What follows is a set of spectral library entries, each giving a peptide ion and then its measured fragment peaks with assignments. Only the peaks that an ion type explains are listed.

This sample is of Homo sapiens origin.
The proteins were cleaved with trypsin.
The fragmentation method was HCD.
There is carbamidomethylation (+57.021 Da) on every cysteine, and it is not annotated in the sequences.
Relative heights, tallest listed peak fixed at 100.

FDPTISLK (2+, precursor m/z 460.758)
(120.081 100) (immonium F);
(129.102 10) (y1-H2O);
(130.086 6) (y1-NH3);
(147.113 14) (y1);
(171.113 7) (int(PT-CO));
(173.128 2) (int(IS-CO));
(181.097 7) (int(PT-H2O));
(187.143 3) (int(TI-CO));
(197.128 1) (int(TI-H2O));
(199.107 9) (int(PT));
(201.122 2) (int(IS));
(215.139 2) (int(TI));
(235.108 26) (a2);
(242.185 1) (y2-H2O);
(260.197 5) (y2);
(263.103 10) (b2);
(284.160 1) (int(TIS-H2O));
(294.181 5) (int(PTI-H2O));
(296.126 2) (int(DPT-H2O));
(302.172 2) (int(TIS));
(312.192 3) (int(PTI));
(314.134 2) (int(DPT));
(329.220 1) (y3-H2O);
(329.710 20) (y6++);
(347.229 18) (y3);
(399.223 10) (int(PTIS));
(512.309 2) (int(PTISL));
(543.348 2) (y5-H2O);
(561.361 22) (y5);
(640.402 4) (y6-H2O);
(658.413 38) (y6);
(773.444 4) (y7)
Estimated confidence: 0.99

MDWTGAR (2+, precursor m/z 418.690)
(112.087 4) (immonium R-NH3);
(129.066 2) (int(GA));
(141.066 2) (int(TG-H2O));
(158.093 14) (y1-NH3);
(159.077 5) (int(TG));
(159.092 84) (immonium W);
(175.119 40) (y1);
(219.080 21) (a2);
(229.129 6) (y2-NH3);
(230.116 2) (int(TGA));
(246.157 4) (y2);
(247.075 19) (b2);
(260.140 2) (int(WT-CO));
(274.119 6) (int(DW-CO));
(286.151 10) (y3-NH3);
(287.144 12) (y5-NH3++);
(288.135 3) (int(WT));
(302.113 7) (int(DW));
(303.177 31) (y3);
(386.216 4) (y4-H2O);
(387.199 14) (y4-NH3);
(404.225 68) (y4);
(433.154 2) (b3);
(572.291 7) (y5-H2O);
(573.279 8) (y5-NH3);
(590.305 100) (y5);
(687.318 7) (y6-H2O);
(705.331 81) (y6)
Estimated confidence: 0.99